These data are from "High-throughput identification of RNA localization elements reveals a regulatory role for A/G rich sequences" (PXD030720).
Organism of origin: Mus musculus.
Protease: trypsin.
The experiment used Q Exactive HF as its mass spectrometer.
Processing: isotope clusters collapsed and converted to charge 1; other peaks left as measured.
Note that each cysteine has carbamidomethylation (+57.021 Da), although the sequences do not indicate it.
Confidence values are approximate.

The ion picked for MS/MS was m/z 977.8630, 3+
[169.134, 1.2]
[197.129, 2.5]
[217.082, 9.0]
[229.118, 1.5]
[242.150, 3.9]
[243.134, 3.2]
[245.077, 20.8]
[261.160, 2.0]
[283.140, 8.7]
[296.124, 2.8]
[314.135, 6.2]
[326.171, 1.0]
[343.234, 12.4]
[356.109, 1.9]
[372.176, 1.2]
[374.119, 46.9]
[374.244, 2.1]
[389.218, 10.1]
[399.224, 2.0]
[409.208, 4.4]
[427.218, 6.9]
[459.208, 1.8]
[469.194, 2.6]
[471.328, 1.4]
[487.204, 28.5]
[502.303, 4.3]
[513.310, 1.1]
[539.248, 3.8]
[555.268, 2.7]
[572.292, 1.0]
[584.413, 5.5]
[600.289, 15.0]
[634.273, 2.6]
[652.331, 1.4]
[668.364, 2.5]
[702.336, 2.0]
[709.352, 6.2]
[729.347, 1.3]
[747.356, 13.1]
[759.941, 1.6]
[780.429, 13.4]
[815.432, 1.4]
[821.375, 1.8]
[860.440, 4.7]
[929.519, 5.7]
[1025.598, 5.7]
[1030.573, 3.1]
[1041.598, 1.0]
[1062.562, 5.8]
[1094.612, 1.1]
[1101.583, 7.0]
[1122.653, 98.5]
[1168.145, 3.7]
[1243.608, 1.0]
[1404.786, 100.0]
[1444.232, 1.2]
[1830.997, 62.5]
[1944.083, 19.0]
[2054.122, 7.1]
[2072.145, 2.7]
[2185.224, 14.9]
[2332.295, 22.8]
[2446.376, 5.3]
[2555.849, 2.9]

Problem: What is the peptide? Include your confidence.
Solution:
* DEELLFLQLPDTLPGQPPTQDIKPVK (secure)

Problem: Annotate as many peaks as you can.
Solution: 169.134 (int(PV-CO)), 197.129 (int(PV)), 217.082 (a2), 229.118 (int(DI)), 242.150 (int(LQ)), 243.134 (int(EL)), 245.077 (b2), 261.160 (int(LF)), 283.140 (int(PGQ)), 296.124 (int(PDT-H2O)), 314.135 (int(PDT)), 326.171 (int(LPD)), 343.234 (y3), 356.109 (b3-H2O), 372.176 (int(EEL)), 374.119 (b3), 374.244 (int(LLF)), 389.218 (int(FLQ)), 427.218 (int(LPDT)), 459.208 (a4), 469.194 (b4-H2O), 471.328 (y4), 487.204 (b4), 502.303 (int(LFLQ)), 539.248 (int(PPTQD)), 572.292 (a5), 584.413 (y5), 600.289 (b5), 652.331 (int(PPTQDI)), 729.347 (b6-H2O), 747.356 (b6), 860.440 (b7), 1025.598 (y9), 1101.583 (b9), 1122.653 (y10), 1404.786 (y13), 1830.997 (y17), 1944.083 (y18), 2054.122 (y19-H2O), 2072.145 (y19), 2185.224 (y20), 2332.295 (y21)

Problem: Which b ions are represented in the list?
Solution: b2, b3, b4, b5, b6, b7 and b9.

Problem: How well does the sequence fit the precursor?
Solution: Using the theoretical m/z of 977.8620, one obtains an error of +1.1 ppm.

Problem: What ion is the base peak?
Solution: m/z 1404.786 is assigned as y13, that is, the last 13 residues (PGQPPTQDIKPVK), charge 1+.